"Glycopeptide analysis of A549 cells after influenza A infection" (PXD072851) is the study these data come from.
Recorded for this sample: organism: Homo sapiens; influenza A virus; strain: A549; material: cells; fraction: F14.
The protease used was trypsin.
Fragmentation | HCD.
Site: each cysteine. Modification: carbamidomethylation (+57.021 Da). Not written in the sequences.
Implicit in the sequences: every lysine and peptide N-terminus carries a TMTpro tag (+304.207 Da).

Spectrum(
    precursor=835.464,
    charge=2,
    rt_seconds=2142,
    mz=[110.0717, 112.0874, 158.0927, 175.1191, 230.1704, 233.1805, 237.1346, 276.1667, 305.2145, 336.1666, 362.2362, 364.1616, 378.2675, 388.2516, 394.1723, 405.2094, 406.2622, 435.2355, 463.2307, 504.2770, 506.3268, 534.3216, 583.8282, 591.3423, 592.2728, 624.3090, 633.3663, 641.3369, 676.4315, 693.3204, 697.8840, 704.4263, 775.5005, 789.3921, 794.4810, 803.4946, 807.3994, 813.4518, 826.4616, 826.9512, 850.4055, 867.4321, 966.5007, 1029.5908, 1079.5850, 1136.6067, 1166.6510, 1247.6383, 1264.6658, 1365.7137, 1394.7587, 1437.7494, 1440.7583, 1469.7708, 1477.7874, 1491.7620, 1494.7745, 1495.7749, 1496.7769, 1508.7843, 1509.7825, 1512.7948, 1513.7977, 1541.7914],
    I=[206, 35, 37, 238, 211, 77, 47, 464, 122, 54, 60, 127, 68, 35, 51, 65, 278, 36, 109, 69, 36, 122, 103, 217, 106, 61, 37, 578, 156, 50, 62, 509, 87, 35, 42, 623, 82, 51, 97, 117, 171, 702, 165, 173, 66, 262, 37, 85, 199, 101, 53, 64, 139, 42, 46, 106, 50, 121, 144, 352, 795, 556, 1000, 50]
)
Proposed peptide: TQGLVPEHVETR
Probability: 99%
Could also be: n/a
Modifications: only the fixed ones
Elemental formula: C66[13C]7H121N19[15N]2O23
Calculated monoisotopic mass: 1668.9120 Da
Matched intensity: 61%
Stretches of unproven order: P6-E7
Peak annotations:
175.1191 y1
276.1667 y2
405.2094 y3
504.2770 y4
641.3369 y5
867.4321 y7
966.5007 y8
1079.5850 y9
1136.6067 y10
1264.6658 y11
406.2622 b1
534.3216 b2
591.3423 b3
704.4263 b4
803.4946 b5
1029.5908 b7
1166.6510 b8
583.8282 b8 2+
633.3663 b9 2+
1394.7587 b10
697.8840 b10 2+
158.0927 y1-NH3
624.3090 y5-NH3
850.4055 y7-NH3
1247.6383 y11-NH3
1477.7874 b11-H2O
378.2675 a1
506.3268 a2
676.4315 a4
775.5005 a5
826.4616 parent-H2O 2+
826.9512 parent-NH3 2+
237.1346 int. HV
364.1616 int. PEH
463.2307 int. VPEH
592.2728 int. PEHVE
693.3204 int. PEHVET
110.0717 imm(H)
112.0874 imm(R-NH3)
305.2145 cleaved tag